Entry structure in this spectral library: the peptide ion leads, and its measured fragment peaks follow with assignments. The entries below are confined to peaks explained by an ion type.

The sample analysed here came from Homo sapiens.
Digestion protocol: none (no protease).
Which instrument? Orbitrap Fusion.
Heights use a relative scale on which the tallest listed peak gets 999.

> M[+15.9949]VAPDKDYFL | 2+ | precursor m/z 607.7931
1214.577,"999"(precursor)  897.435,"245"(y7)  1083.487,"215"(b9)
936.414,"162"(b8)  219.116,"146"(a2)  968.473,"146"(y8)
120.080,"109"(immonium F)  247.111,"101"(b2)  318.148,"99"(b3)
766.342,"78"(int PDKDYF)  279.171,"52"(y2)  619.273,"50"(int PDKDY)
136.075,"46"(immonium Y)  254.149,"39"(b3-CH4SO)  341.181,"37"(int PDK)
456.210,"34"(int PDKD)  773.352,"30"(b7)  132.102,"25"(y1)
183.113,"20"(b2-CH4SO)  599.285,"17"(precursor-NH3^2)
Estimated confidence: very high, 99%

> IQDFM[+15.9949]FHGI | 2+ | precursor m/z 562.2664
1123.534,"999"(precursor)  882.389,"225"(y7)  86.097,"187"(immonium L/I)
1010.446,"67"(y8)  242.152,"53"(b2)  110.072,"48"(immonium H)
818.390,"46"(y7-CH4SO)  992.433,"44"(b8)  326.185,"40"(y3)
993.423,"40"(y8-NH3)  767.360,"34"(y6)  120.082,"27"(immonium F)
473.255,"18"(y4)  225.125,"13"(b2-NH3)  620.291,"11"(y5)
946.449,"11"(y8-CH4SO)
Estimated confidence: very high, 99%

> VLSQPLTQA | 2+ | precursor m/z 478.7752
86.096,"999"(immonium L/I)  529.299,"391"(y5)  185.165,"324"(a2)
213.160,"267"(b2)  84.043,"245"(immonium Q-NH3)  101.071,"237"(immonium Q)
638.385,"193"(b6)  428.250,"189"(b4)  201.087,"167"(y2-NH3)
849.483,"165"(b8-H2O)  410.240,"154"(b4-H2O)  200.103,"153"(y2-H2O)
721.427,"130"(b7-H2O)  739.436,"122"(b7)  90.055,"120"(y1)
319.161,"120"(y3)  302.134,"81"(y3-NH3)  867.491,"65"(b8)
744.384,"65"(y7)  525.304,"63"(b5)  329.183,"51"(int LSQ)
Estimated confidence: very high, 99%

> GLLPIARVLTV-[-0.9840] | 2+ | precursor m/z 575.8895
867.578,"999"(y8)  86.096,"211"(immonium L/I)  1150.768,"202"(precursor)
1034.675,"144"(b10)  933.624,"94"(b9)  1016.662,"83"(b10-H2O)
185.165,"76"(int VL-CO)  218.150,"67"(y2)  284.196,"56"(b3)
517.841,"51"(b10^2)  650.437,"51"(int PIARVL)  657.443,"49"(y6)
171.113,"49"(b2)  213.160,"48"(int VL)  183.149,"47"(int LP-CO)
143.118,"42"(a2)  508.835,"37"(b10-H2O^2)  770.524,"35"(y7)
117.102,"28"(y1)  157.134,"27"(int IA-CO)  438.284,"26"(int PIAR)
211.144,"24"(int LP)  185.128,"23"(int IA)  537.350,"23"(int PIARV)
Estimated confidence: very high, 99%

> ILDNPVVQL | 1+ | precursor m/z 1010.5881
751.435,"999"(b7)  879.495,"681"(b8)  555.351,"588"(y5)
197.129,"520"(int PV)  169.134,"520"(int PV-CO)  652.368,"424"(b6)
536.272,"358"(b5-NH3)  635.341,"343"(b6-NH3)  296.197,"309"(int PVV)
199.181,"287"(a2)  456.246,"285"(b4)  553.299,"259"(b5)
424.256,"229"(int PVVQ)  343.162,"229"(int LDN)  230.077,"223"(int DN)
426.199,"208"(int DNPV)  342.203,"201"(b3)  311.172,"193"(int NPV)
227.175,"181"(b2)  439.220,"178"(b4-NH3)  993.560,"164"(precursor-NH3)
734.410,"160"(b7-NH3)  327.130,"153"(int DNP)  228.134,"138"(int VQ)
992.577,"129"(precursor-H2O)  242.150,"109"(y2-H2O)  410.240,"107"(int NPVV)
440.215,"105"(int LDNP)  538.324,"102"(y5-NH3)  862.468,"99"(b8-NH3)
624.374,"99"(a6)  212.103,"89"(int NP)  723.440,"86"(a7)
359.229,"79"(y3)
Estimated confidence: very high, 99%